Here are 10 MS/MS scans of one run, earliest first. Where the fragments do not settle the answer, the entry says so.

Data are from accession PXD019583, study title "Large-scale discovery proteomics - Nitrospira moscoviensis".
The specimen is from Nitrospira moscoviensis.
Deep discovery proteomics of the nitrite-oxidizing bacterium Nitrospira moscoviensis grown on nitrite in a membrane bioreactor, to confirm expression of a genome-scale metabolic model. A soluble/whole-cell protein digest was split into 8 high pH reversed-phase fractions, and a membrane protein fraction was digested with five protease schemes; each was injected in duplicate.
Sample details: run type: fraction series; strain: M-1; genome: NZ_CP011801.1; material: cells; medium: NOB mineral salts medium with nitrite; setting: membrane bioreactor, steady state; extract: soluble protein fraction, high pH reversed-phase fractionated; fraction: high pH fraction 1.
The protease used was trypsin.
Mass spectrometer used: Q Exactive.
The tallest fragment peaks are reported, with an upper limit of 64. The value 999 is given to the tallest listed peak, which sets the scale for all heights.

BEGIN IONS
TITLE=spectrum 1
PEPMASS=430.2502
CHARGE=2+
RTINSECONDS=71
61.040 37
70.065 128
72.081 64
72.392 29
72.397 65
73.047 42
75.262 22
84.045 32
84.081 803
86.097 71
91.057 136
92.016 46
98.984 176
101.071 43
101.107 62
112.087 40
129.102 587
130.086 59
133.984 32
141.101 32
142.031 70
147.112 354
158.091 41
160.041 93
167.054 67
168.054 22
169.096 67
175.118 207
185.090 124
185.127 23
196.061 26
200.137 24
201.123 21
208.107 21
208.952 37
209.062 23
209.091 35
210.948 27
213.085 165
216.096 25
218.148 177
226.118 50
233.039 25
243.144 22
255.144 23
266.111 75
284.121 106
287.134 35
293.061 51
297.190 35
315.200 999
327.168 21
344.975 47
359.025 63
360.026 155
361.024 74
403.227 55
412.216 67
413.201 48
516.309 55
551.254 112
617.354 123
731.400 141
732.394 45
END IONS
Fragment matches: 175.118 y1 +R, 403.227 y3 +VE, 516.309 y4 +I, 617.354 y5 +T, 731.400 y6 +N, 243.144 b2 +KN, 158.091 y1-NH3, 287.134 y2-NH3, 226.118 b2-NH3, 327.168 b3-NH3, 101.107 a1, 72.081 Imm-V, 84.045 Imm-E-H2O, 84.081 Imm-K-NH3, 86.097 Imm-L/I, 112.087 Imm-R-NH3
Peptide candidates:
1) KNTIVER 90%
Modifications: none | Monoisotopic mass: 858.4923 Da | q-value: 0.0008 | From protein: Peptidase U62 (pmbA, A0A0K2GA68) | Residues: 317-323

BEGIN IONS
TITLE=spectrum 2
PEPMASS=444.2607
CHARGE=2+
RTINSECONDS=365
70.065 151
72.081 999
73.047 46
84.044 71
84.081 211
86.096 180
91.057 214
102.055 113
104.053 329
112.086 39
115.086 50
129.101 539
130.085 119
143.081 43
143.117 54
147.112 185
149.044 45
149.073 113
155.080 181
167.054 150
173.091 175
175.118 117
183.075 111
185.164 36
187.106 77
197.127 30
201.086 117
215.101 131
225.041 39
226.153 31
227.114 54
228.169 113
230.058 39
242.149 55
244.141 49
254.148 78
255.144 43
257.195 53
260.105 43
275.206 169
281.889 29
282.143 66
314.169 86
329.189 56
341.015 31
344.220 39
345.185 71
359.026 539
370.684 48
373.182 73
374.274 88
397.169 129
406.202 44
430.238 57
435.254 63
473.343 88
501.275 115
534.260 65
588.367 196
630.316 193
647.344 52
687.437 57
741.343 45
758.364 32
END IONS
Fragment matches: 147.112 y1 +K, 275.206 y2 +K, 374.274 y3 +V, 473.343 y4 +V, 588.367 y5 +D, 687.437 y6 +V, 344.220 y6++, 201.086 b2 +EA, 129.101 y1-H2O, 130.085 y1-NH3, 257.195 y2-H2O, 183.075 b2-H2O, 282.143 b3-H2O, 397.169 b4-H2O, 102.055 a1, 173.091 a2, 435.254 p-H2O++, 314.169 int(VDV), 72.081 Imm-V, 84.044 Imm-E-H2O, 84.081 Imm-K-NH3
Peptide candidates:
1) EAVDVVKK 99%
Modifications: none | Monoisotopic mass: 886.5124 Da | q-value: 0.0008 | From protein: Large ribosomal subunit protein uL1 (rplA, A0A0K2G9K8) | Residues: 21-28
Likely interfering peptide: AAVIQSGSR/2 at m/z 444.75, with 143.081 b2, 175.118 y1, 242.149 b3, 406.202 y4, 534.260 y5, 647.344 y6

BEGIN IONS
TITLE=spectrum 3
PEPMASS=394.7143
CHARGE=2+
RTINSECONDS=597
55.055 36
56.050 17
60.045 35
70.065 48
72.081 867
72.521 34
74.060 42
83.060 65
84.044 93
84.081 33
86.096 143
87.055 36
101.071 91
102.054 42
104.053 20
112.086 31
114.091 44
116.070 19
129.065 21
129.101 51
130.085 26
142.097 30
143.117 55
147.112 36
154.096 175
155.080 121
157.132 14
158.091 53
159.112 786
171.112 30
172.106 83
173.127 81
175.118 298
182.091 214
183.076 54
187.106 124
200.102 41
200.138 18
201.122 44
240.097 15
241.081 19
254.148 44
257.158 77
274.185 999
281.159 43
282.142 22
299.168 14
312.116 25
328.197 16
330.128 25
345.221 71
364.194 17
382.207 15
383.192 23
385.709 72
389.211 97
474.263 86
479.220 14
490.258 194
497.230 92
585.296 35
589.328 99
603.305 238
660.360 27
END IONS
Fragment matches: 175.118 y1 +R, 274.185 y2 +V, 389.211 y3 +D, 490.258 y4 +T, 589.328 y5 +V, 660.360 y6 +A, 200.102 b2 +QA, 299.168 b3 +V, 158.091 y1-NH3, 257.158 y2-NH3, 182.091 b2-H2O, 183.076 b2-NH3, 281.159 b3-H2O, 282.142 b3-NH3, 382.207 b4-H2O, 383.192 b4-NH3, 497.230 b5-H2O, 101.071 a1, 172.106 a2, 385.709 p-H2O++, 143.117 int(AV-CO), 171.112 int(AV), 173.127 int(VT-CO), 201.122 int(VT), 72.081 Imm-V, 74.060 Imm-T, 84.044 Imm-Q-NH3, 112.086 Imm-R-NH3
Peptide candidates:
1) QAVTDVR 99%
Modifications: none | Monoisotopic mass: 787.4188 Da | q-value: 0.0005 | From protein: Sec-independent protein translocase protein TatA (tatA, A0A0K2G6Z2) | Residues: 224-230

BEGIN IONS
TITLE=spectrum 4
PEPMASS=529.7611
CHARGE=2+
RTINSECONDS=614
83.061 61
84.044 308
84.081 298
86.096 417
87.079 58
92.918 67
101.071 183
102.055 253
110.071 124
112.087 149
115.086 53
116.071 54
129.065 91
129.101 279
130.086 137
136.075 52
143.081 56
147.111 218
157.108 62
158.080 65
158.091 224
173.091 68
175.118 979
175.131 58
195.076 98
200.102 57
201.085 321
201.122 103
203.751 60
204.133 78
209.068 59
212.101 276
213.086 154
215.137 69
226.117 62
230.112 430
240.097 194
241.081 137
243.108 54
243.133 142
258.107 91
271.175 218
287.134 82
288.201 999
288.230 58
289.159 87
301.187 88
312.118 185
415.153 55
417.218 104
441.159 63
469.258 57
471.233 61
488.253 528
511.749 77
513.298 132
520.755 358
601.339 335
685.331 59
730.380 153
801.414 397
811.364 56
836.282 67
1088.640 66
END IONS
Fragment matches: 175.118 y1 +R, 289.159 y2 +N, 417.218 y3 +Q, 488.253 y4 +A, 601.339 y5 +I, 730.380 y6 +E, 801.414 y7 +A, 258.107 b2 +QE, 157.108 y1-H2O, 158.091 y1-NH3, 471.233 y4-NH3, 240.097 b2-H2O, 241.081 b2-NH3, 312.118 b3-NH3, 441.159 b4-NH3, 101.071 a1, 230.112 a2, 520.755 p-H2O++, 173.091 int(EA-CO), 200.102 int(AQ), 201.085 int(EA), 215.137 int(EI-CO), 243.108 int(QN), 243.133 int(EI), 84.044 Imm-E-H2O, 86.096 Imm-L/I, 102.055 Imm-E, 112.087 Imm-R-NH3
Peptide candidates:
1) QEAEIAQNR 99%
Modifications: none | Monoisotopic mass: 1057.5152 Da | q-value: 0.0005 | From protein: Peptide chain release factor 1 (prfA, A0A0K2G8F6) | Residues: 289-297

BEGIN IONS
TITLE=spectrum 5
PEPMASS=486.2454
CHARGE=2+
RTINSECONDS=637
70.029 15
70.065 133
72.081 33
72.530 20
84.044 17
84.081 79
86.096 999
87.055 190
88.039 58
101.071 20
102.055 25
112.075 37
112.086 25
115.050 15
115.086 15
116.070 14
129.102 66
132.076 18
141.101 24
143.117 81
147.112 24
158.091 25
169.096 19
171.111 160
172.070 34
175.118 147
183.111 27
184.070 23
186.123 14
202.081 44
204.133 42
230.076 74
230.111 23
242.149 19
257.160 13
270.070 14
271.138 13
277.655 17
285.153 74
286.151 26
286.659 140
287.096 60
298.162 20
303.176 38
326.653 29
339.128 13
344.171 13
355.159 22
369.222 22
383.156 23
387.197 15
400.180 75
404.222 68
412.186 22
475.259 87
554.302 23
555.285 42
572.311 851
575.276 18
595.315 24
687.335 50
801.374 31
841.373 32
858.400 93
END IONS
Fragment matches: 175.118 y1 +R, 303.176 y2 +Q, 404.222 y3 +T, 475.259 y4 +A, 572.311 y5 +P, 286.659 y5++, 687.335 y6 +D, 344.171 y6++, 801.374 y7 +N, 858.400 y8 +G, 171.111 b2 +LG, 285.153 b3 +N, 400.180 b4 +D, 158.091 y1-NH3, 286.151 y2-NH3, 387.197 y3-NH3, 554.302 y5-H2O, 555.285 y5-NH3, 277.655 y5-H2O++, 841.373 y8-NH3, 383.156 b4-NH3, 143.117 a2, 257.160 a3, 141.101 int(PA-CO), 169.096 int(PA), 172.070 int(GN), 202.081 int(ND-CO), 230.076 int(ND), 230.111 int(TQ), 287.096 int(GND), 70.065 Imm-P, 84.044 Imm-Q-NH3, 86.096 Imm-L/I, 87.055 Imm-N, 88.039 Imm-D, 101.071 Imm-Q, 112.086 Imm-R-NH3
Peptide candidates:
1) LGNDPATQR 99%
Modifications: none | Monoisotopic mass: 970.4832 Da | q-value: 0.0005 | From protein: Aminopeptidase (NITMOv2_0271, A0A0K2G701) | Residues: 708-716

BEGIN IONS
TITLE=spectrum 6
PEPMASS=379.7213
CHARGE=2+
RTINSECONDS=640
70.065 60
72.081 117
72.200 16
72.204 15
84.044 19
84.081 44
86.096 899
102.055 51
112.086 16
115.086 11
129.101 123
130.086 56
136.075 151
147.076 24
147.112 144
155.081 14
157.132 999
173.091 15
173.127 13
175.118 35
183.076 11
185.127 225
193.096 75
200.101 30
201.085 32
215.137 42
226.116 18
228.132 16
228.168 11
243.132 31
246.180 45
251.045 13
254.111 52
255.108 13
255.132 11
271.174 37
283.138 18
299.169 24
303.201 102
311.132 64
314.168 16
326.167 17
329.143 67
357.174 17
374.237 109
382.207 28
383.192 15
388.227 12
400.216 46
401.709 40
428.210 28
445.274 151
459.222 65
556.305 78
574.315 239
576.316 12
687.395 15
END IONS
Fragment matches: 147.112 y1 +K, 246.180 y2 +V, 303.201 y3 +G, 374.237 y4 +A, 445.274 y5 +A, 574.315 y6 +E, 687.395 y7 +L, 185.127 b2 +AL, 314.168 b3 +E, 129.101 y1-H2O, 130.086 y1-NH3, 228.168 y2-H2O, 556.305 y6-H2O, 157.132 a2, 173.091 int(EA-CO), 183.076 int(EA-H2O), 200.101 int(AAG), 201.085 int(EA), 215.137 int(LE-CO), 228.132 int(AGV), 243.132 int(LE), 299.169 int(AAGV), 329.143 int(EAAG), 72.081 Imm-V, 84.044 Imm-E-H2O, 84.081 Imm-K-NH3, 86.096 Imm-L/I, 102.055 Imm-E
Peptide candidates:
1) ALEAAGVK 99%
Modifications: none | Monoisotopic mass: 757.4334 Da | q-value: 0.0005 | From protein: Succinate--CoA ligase [ADP-forming] subunit alpha (sucD, A0A0K2G850) | Residues: 265-272

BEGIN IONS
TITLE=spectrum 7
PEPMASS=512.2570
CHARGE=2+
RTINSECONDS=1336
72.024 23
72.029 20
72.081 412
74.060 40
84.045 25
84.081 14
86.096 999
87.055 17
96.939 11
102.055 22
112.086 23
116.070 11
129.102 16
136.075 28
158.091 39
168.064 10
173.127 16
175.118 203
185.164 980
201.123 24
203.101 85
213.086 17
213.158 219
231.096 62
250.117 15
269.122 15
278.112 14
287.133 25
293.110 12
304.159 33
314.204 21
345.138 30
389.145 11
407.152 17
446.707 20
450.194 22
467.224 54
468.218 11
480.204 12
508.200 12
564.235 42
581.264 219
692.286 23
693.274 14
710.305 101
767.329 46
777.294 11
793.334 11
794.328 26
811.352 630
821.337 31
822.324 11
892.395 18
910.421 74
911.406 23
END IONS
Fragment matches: 175.118 y1 +R, 304.159 y2 +E, 467.224 y3 +Y, 581.264 y4 +N, 710.305 y5 +E, 811.352 y6 +T, 910.421 y7 +V, 213.158 b2 +LV, 314.204 b3 +T, 158.091 y1-NH3, 287.133 y2-NH3, 450.194 y3-NH3, 564.235 y4-NH3, 693.274 y5-NH3, 793.334 y6-H2O, 794.328 y6-NH3, 446.707 y7-H2O++, 185.164 a2, 173.127 int(VT-CO), 201.123 int(VT), 203.101 int(TE-CO), 213.086 int(TE-H2O), 231.096 int(TE), 250.117 int(NY-CO), 278.112 int(NY), 293.110 int(YE), 345.138 int(TEN), 389.145 int(ENY-H2O), 407.152 int(ENY), 508.200 int(TENY), 72.081 Imm-V, 74.060 Imm-T, 84.045 Imm-E-H2O, 86.096 Imm-L/I, 87.055 Imm-N, 102.055 Imm-E, 112.086 Imm-R-NH3, 136.075 Imm-Y
Peptide candidates:
1) LVTENYER 99%
Modifications: none | Monoisotopic mass: 1022.5033 Da | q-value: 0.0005 | From protein: ATP-dependent zinc metalloprotease FtsH (ftsH, A0A0K2GB75) | Residues: 552-559

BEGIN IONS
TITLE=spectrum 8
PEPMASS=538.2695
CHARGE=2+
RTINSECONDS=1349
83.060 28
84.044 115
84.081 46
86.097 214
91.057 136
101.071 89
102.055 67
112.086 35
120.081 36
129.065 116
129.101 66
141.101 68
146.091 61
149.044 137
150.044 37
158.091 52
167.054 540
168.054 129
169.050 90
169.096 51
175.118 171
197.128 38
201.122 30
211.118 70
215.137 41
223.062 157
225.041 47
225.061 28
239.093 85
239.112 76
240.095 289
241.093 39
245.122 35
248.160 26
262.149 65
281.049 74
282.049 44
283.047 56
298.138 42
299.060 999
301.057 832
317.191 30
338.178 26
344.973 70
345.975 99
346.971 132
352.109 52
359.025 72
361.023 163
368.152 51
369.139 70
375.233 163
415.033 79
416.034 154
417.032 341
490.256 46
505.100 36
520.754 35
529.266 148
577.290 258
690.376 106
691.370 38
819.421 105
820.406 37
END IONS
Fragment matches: 175.118 y1 +R, 262.149 y2 +S, 375.233 y3 +I, 490.256 y4 +D, 577.290 y5 +S, 690.376 y6 +I, 819.421 y7 +E, 158.091 y1-NH3, 245.122 y2-NH3, 239.112 b2-H2O, 240.095 b2-NH3, 368.152 b3-H2O, 369.139 b3-NH3, 101.071 a1, 529.266 p-H2O++, 84.044 Imm-E-H2O, 86.097 Imm-L/I, 102.055 Imm-E, 112.086 Imm-R-NH3
Peptide candidates:
1) QQEISDISR 99%
Modifications: none | Monoisotopic mass: 1074.5306 Da | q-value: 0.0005 | From protein: Replicative DNA helicase (dnaC, A0A0K2GGT0) | Residues: 356-364

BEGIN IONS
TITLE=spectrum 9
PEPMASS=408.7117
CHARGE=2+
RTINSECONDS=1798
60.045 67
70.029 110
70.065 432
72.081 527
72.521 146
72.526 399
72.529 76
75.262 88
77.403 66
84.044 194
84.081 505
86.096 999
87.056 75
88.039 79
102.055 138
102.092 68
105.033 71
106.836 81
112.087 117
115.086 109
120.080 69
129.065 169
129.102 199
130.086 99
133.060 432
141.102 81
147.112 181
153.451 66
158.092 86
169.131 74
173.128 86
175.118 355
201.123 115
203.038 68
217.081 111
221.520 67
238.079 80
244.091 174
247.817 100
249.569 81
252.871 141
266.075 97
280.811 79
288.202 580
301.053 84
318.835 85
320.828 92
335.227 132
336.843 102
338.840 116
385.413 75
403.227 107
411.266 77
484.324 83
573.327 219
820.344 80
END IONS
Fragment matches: 175.118 y1 +R, 288.202 y2 +I, 403.227 y3 +D, 573.327 y5 +GI, 244.091 b2 +QD, 158.092 y1-NH3, 84.044 Imm-Q-NH3, 86.096 Imm-L/I, 88.039 Imm-D, 112.087 Imm-R-NH3
Peptide candidates:
1) QDGIDIR 45%
2) DQGIDLR 35%
3) something else 20%
The evidence is split between these peptides.

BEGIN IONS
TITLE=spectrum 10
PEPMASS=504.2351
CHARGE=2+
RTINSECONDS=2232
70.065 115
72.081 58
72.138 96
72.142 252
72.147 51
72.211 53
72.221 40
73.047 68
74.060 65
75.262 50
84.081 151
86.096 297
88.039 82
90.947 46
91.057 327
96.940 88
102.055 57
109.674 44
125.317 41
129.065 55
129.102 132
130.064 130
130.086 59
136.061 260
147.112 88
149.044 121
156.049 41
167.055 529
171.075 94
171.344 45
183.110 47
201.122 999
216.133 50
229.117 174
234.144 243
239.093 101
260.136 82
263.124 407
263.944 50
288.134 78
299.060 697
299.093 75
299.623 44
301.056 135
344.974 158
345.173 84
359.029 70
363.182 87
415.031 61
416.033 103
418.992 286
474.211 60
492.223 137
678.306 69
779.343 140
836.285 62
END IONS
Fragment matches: 147.112 y1 +K, 234.144 y2 +S, 363.182 y3 +E, 492.223 y4 +E, 678.306 y5 +W, 779.343 y6 +T, 229.117 b2 +DL, 129.102 y1-H2O, 130.086 y1-NH3, 216.133 y2-H2O, 345.173 y3-H2O, 474.211 y4-H2O, 88.039 a1, 201.122 a2, 74.060 Imm-T, 84.081 Imm-K-NH3, 86.096 Imm-L/I, 102.055 Imm-E
Peptide candidates:
1) DLTWEESK 99%
Modifications: none | Monoisotopic mass: 1006.4607 Da | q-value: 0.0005 | From protein: Anthranilate phosphoribosyltransferase (trpD, A0A0K2G7C8) | Residues: 19-26